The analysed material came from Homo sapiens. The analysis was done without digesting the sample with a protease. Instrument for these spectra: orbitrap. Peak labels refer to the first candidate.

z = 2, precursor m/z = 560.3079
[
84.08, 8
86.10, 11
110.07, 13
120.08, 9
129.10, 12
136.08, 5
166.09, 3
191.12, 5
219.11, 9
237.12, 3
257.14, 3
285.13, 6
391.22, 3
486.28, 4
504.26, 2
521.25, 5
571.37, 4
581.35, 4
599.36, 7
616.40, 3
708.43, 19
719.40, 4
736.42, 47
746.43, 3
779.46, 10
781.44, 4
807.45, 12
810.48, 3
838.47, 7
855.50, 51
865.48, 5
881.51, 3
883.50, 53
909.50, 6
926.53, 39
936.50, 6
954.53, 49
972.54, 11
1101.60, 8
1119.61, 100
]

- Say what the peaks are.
  y1 at 166.09, y2 at 237.12, y4 at 521.25, b4 at 486.28, b5 at 599.36, b6 at 736.42, b7 at 883.50, b8 at 954.53, y2-H2O at 219.11, b5-H2O at 581.35, b6-NH3 at 719.40, b7-H2O at 865.48, a5 at 571.37, a6 at 708.43, a7 at 855.50, a8 at 926.53, parent at 1119.61, int HF-CO at 257.14, int HF at 285.13, imm. K-NH3 at 84.08, imm. L/I at 86.10, imm. H at 110.07, imm. F at 120.08

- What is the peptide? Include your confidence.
  1) RSNKLHFAF 99%